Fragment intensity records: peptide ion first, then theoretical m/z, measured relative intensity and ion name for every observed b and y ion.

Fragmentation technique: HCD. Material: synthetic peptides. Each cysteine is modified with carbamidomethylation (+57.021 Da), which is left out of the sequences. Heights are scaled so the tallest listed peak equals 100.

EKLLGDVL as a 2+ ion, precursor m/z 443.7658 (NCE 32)
132.102 100 y(1)
231.170 14 y(2)
258.145 15 b(2)
371.229 27 b(3)
484.313 8 b(4)
541.334 3 b(5)
656.361 41 b(6)
755.430 10 b(7)

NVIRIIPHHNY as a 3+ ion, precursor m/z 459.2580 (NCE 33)
182.081 20 y(1)
214.119 23 b(2)
242.156 36 b(4)^2
296.124 18 y(2)
298.698 8 b(5)^2
334.151 28 y(5)^2
433.183 93 y(3)
483.304 59 b(4)
525.286 5 y(8)^2
540.825 11 b(9)^2
570.242 29 y(4)
581.828 70 y(9)^2
596.388 75 b(5)
597.846 5 b(10)^2
631.362 10 y(10)^2
667.295 100 y(5)
709.472 19 b(6)
780.379 4 y(6)
943.584 24 b(8)

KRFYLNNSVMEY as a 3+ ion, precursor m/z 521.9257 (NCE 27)
182.081 100 y(1)
311.124 6 y(2)
442.164 2 y(3)
468.756 4 b(7)^2
512.272 23 b(8)^2
561.806 47 b(9)^2
595.335 3 b(4)
627.327 36 b(10)^2
691.848 51 b(11)^2
708.419 5 b(5)
822.462 5 b(6)
936.505 4 b(7)
1023.537 5 b(8)
1122.605 12 b(9)
1253.646 2 b(10)